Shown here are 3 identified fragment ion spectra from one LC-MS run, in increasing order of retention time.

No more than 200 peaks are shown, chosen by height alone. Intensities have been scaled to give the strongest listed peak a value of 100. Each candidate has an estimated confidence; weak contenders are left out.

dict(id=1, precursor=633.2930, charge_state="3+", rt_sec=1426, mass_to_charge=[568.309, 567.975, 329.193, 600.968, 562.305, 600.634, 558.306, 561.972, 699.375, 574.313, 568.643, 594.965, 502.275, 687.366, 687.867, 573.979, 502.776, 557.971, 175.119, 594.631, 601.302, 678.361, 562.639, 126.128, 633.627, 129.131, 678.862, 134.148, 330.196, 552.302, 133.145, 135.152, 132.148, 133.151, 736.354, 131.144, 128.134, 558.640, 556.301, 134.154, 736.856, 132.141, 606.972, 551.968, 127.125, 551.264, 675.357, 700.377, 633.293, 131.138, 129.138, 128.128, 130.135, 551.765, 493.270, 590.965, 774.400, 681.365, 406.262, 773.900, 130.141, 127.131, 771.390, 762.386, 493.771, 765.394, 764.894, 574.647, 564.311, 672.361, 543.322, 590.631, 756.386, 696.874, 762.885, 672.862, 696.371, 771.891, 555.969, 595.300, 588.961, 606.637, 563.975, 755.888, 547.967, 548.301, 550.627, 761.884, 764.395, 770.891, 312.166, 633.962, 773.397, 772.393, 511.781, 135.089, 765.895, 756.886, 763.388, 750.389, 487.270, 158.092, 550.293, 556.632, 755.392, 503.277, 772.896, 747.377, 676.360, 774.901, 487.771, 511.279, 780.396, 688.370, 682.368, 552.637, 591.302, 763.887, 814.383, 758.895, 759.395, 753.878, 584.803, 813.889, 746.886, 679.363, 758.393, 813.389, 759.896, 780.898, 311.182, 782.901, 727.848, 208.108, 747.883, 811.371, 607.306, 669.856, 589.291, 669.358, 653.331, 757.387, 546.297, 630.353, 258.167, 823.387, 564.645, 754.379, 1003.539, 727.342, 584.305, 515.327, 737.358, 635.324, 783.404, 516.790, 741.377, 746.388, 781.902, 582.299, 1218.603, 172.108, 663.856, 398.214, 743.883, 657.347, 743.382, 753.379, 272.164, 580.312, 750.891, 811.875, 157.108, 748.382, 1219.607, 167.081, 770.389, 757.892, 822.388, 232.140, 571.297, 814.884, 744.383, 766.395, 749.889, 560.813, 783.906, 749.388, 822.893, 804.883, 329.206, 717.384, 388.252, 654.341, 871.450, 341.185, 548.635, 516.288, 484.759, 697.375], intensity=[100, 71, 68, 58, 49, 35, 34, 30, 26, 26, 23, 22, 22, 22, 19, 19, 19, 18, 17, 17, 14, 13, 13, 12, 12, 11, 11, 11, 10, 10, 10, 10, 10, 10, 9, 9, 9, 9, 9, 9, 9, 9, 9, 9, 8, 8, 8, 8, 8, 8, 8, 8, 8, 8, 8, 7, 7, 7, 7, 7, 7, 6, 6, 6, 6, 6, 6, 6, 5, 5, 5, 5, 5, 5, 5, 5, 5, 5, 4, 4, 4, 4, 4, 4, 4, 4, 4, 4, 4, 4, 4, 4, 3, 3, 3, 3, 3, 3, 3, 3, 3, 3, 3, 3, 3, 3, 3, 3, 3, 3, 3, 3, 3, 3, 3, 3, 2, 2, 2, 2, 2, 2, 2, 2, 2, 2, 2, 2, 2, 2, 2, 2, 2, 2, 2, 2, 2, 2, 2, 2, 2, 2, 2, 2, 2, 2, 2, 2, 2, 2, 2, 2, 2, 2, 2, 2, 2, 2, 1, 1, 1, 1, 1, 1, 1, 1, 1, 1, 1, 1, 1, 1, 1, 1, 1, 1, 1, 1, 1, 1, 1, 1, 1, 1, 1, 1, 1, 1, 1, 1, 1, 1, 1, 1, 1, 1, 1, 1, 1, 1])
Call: [TMTpro]-THSS[Phospho]PPRAPSS[Phospho]PGR
Confidence in the match: 95%
Marked peaks: 126.13 [reporter ion], 127.13 [reporter ion], 127.13 [reporter ion], 128.13 [reporter ion], 128.13 [reporter ion], 129.13 [reporter ion], 129.14 [reporter ion], 130.14 [reporter ion], 130.14 [reporter ion], 131.14 [reporter ion], 131.14 [reporter ion], 132.14 [reporter ion], 132.15 [reporter ion], 133.15 [reporter ion], 133.15 [reporter ion], 134.15 [reporter ion], 134.15 [reporter ion], 135.15 [reporter ion], 157.11 [y1-18], 158.09 [y1-17], 175.12 [y1], 232.14 [y2], 272.16 [b2^2], 311.18 [y3-18], 312.17 [y3-17], 329.19 [y3], 330.20 [y3 iso1], 398.21 [y4-98], 406.26 [b1], 502.28 [y10-98^2], 502.78 [y10-98^2 iso1], 503.28 [y10-98^2 iso2], 515.33 [a2], 543.32 [b2], 551.26 [y10^2], 551.77 [y10^2 iso1], 560.81 [b8-98^2], 582.30 [y6-98], 600.63 [prec-98^3], 600.97 [prec-98^3 iso1], 601.30 [prec-98^3 iso2], 630.35 [b3], 633.29 [prec^3], 633.63 [prec^3 iso1], 633.96 [prec^3 iso2], 653.33 [y7-98], 699.38 [b4-98], 700.38 [b4-98 iso1], 736.35 [b11-98^2], 736.86 [b11-98^2 iso1], 737.36 [b11-98^2 iso2], 813.39 [b13-98^2], 813.89 [b13-98^2 iso1], 1003.54 [y10-98], 1218.60 [b8], 1219.61 [b8 iso1]

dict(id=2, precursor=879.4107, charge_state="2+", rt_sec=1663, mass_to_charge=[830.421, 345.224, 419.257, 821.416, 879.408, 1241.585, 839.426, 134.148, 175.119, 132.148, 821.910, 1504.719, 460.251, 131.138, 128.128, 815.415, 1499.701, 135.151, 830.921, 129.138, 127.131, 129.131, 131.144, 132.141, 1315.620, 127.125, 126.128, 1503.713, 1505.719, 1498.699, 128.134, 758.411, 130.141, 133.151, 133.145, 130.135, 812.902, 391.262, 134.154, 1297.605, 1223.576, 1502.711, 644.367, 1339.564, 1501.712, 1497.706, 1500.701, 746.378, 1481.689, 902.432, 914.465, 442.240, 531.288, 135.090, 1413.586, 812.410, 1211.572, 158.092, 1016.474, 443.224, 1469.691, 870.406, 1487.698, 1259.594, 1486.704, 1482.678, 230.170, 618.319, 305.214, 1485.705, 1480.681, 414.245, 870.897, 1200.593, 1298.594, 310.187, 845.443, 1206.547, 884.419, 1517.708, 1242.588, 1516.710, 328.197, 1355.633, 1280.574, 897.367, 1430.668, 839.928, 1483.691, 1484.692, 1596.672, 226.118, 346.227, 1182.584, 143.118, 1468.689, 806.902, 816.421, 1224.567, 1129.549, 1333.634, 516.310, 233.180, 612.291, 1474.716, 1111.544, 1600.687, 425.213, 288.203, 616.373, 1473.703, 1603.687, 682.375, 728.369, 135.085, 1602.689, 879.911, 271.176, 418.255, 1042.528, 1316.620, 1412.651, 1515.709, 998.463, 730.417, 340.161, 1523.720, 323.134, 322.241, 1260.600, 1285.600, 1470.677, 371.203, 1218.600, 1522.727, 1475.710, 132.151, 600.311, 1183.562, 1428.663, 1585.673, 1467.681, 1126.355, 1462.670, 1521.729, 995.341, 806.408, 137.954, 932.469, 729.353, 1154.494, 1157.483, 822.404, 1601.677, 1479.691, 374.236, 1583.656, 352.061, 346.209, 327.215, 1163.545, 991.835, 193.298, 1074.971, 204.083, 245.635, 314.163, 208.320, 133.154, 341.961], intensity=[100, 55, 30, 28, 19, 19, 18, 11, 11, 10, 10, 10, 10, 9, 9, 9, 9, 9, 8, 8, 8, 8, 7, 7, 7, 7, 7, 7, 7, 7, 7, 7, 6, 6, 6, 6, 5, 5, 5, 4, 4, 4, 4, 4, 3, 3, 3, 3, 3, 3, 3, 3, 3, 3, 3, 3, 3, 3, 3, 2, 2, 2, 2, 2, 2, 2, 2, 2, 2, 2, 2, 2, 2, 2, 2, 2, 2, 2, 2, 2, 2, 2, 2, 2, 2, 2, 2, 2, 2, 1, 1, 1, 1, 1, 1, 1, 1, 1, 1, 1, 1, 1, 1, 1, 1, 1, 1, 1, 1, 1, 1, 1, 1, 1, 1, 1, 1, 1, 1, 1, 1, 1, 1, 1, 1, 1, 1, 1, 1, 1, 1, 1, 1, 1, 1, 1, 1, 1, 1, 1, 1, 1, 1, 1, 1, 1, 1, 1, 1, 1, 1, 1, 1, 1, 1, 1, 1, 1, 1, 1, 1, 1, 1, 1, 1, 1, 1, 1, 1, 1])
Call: [TMTpro]-NPQNSS[Phospho]QSADGLR
Confidence in the match: 95%
Marked peaks: 126.13 [reporter ion], 127.13 [reporter ion], 127.13 [reporter ion], 128.13 [reporter ion], 128.13 [reporter ion], 129.13 [reporter ion], 129.14 [reporter ion], 130.14 [reporter ion], 130.14 [reporter ion], 131.14 [reporter ion], 131.14 [reporter ion], 132.14 [reporter ion], 132.15 [reporter ion], 132.15 [reporter ion], 133.15 [reporter ion], 133.15 [reporter ion], 133.15 [reporter ion], 134.15 [reporter ion], 134.15 [reporter ion], 135.15 [reporter ion], 158.09 [y1-17], 175.12 [y1], 226.12 [PQ internal], 271.18 [y2-17], 288.20 [y2], 305.21 [cleaved tag], 327.22 [y3-18], 328.20 [y3-17], 340.16 [PQN internal], 345.22 [y3], 346.23 [y3 iso1], 391.26 [a1], 419.26 [b1], 442.24 [y4-18], 443.22 [y4-17], 460.25 [y4], 516.31 [b2], 531.29 [y5], 600.31 [y6-18], 616.37 [a3], 618.32 [y6], 644.37 [b3], 728.37 [y7-18], 729.35 [y7-17], 730.42 [a4], 746.38 [y7], 758.41 [b4], 830.42 [prec-98^2], 830.92 [prec-98^2 iso1], 845.44 [b5], 870.41 [prec-18^2], 870.90 [prec-17^2], 879.41 [prec^2], 879.91 [prec^2 iso1], 902.43 [y9-98], 914.47 [b6-98], 1016.47 [y10-98], 1042.53 [b7-98], 1129.55 [b8-98], 1200.59 [b9-98], 1241.59 [y12-98], 1242.59 [y12-98 iso1], 1315.62 [b10-98], 1316.62 [b10-98 iso1], 1339.56 [y12], 1413.59 [b10]

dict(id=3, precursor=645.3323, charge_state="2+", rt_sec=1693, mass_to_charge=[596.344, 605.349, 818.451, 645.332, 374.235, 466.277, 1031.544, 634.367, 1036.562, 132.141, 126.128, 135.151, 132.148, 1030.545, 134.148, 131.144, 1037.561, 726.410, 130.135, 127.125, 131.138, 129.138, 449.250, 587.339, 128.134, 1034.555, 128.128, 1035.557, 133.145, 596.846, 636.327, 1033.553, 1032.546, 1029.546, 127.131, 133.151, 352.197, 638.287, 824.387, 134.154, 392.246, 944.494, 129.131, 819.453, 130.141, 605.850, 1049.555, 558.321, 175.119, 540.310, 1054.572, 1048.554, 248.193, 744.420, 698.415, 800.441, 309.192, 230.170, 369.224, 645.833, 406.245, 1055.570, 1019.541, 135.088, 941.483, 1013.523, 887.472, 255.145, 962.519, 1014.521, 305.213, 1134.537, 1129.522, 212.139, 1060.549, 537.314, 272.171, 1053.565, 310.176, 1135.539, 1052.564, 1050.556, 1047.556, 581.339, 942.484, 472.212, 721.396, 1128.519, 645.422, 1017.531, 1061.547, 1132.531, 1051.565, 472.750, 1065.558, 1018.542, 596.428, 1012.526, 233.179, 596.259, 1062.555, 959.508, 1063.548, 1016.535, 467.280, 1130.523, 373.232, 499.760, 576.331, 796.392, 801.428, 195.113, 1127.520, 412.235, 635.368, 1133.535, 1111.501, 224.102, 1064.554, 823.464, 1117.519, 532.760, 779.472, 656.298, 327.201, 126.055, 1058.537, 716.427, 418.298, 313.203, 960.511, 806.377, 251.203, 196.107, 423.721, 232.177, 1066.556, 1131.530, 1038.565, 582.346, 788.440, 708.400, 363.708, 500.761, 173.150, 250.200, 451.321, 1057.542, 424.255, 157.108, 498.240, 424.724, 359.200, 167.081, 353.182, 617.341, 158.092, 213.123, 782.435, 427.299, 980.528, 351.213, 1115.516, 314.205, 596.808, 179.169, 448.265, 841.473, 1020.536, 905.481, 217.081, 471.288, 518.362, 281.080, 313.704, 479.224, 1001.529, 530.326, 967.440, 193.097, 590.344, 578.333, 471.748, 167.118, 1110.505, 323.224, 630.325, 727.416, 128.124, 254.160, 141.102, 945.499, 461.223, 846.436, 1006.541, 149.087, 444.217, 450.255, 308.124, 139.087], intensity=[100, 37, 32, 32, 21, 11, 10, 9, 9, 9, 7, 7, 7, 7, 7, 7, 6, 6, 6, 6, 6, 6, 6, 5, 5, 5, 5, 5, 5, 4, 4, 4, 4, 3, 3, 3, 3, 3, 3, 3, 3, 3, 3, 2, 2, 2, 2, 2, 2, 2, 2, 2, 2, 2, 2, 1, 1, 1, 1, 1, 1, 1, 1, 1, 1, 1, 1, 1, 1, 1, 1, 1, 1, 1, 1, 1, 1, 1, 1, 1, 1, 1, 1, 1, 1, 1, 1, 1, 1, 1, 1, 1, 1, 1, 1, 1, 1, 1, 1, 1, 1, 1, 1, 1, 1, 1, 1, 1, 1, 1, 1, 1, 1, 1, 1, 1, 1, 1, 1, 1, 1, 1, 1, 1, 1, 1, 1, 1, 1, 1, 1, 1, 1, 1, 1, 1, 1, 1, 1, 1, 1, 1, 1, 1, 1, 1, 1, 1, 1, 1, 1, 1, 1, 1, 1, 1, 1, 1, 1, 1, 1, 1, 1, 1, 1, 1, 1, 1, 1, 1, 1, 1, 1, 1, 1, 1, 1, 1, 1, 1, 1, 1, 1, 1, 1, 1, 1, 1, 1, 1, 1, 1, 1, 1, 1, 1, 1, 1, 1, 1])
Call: [TMTpro]-S[Phospho]PSPAPPPR
Confidence in the match: 99%
Marked peaks: 126.13 [reporter ion], 127.13 [reporter ion], 127.13 [reporter ion], 128.12 [reporter ion], 128.13 [reporter ion], 128.13 [reporter ion], 129.13 [reporter ion], 129.14 [reporter ion], 130.14 [reporter ion], 130.14 [reporter ion], 131.14 [reporter ion], 131.14 [reporter ion], 132.14 [reporter ion], 132.15 [reporter ion], 133.15 [reporter ion], 133.15 [reporter ion], 134.15 [reporter ion], 134.15 [reporter ion], 135.15 [reporter ion], 157.11 [y1-18], 158.09 [y1-17], 167.12 [PP-28 internal], 175.12 [y1], 195.11 [PP internal], 254.16 [y2-18], 255.15 [y2-17], 272.17 [y2], 305.21 [cleaved tag], 351.21 [y3-18], 352.20 [y3-17], 353.18 [PSPA internal], 369.22 [y3], 444.22 [a1], 448.27 [y4-18], 449.25 [y4-17], 450.26 [y4-17 iso1], 466.28 [y4], 467.28 [y4 iso1], 471.29 [b2-98], 472.21 [b1], 537.31 [y5], 558.32 [b3-98], 596.34 [prec-98^2], 596.85 [prec-98^2 iso1], 617.34 [y6-17], 634.37 [y6], 635.37 [y6 iso1], 636.33 [prec-18^2], 638.29 [b3-18], 645.33 [prec^2], 645.83 [prec^2 iso1], 656.30 [b3], 721.40 [y7], 726.41 [b5-98], 727.42 [b5-98 iso1], 796.39 [a5], 800.44 [y8-18], 801.43 [y8-17], 806.38 [b5-18], 818.45 [y8], 819.45 [y8 iso1], 823.46 [b6-98], 824.39 [b5]

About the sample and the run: The sample was taken from Homo sapiens. Sample details: run type: fraction series; extract: Fe-NTA phosphopeptide enrichment; fraction: 19. Enzyme: trypsin. Spectra were recorded on Orbitrap Ascend using HCD fragmentation.